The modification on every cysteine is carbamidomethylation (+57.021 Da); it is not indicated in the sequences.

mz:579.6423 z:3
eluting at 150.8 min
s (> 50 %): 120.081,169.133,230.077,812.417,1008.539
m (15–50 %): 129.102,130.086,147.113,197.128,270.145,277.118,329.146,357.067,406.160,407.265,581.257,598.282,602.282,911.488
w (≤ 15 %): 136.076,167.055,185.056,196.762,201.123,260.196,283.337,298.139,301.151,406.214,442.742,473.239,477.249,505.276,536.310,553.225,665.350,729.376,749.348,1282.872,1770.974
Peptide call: DNVSSLLPVFEEFLK [99%]
Mods: none | Elemental formula: C81H125N17O25 | Precursor error: +1.0 ppm | Intensity explained: 79% | Cleavages seen: 10 of 14 | Protein: GCN1 activator of EIF2AK4 (gcn1, A0A8C4H883) | Protein positions: 1288-1302
Interpreted peaks: 147.113 [y1+ +K], 260.196 [y2+ +L], 407.265 [y3+ +F], 536.310 [y4+ +E], 665.350 [y5+ +E], 812.417 [y6+ +F], 911.488 [y7+ +V], 1008.539 [y8+ +P], 230.077 [b2+ +DN], 329.146 [b3+ +V], 729.376 [b7+], 129.102 [y1-H2O+], 130.086 [y1-NH3+], 598.282 [b6-H2O+], 301.151 [a3+], 169.133 [internal-PV-CO], 197.128 [internal-PV], 201.123 [internal-SL], 277.118 [internal-FE], 406.160 [internal-FEE], 473.239 [internal-PVFE], 553.225 [internal-FEEF], 602.282 [internal-PVFEE], 749.348 [internal-PVFEEF], 120.081 [imm(F)]

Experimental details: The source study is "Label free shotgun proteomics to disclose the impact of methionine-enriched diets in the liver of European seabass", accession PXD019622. The sample under study is from Dicentrarchus labrax. The sample: material: liver; time: 85 days of feeding. Digestion: trypsin. Instrument used: Q Exactive.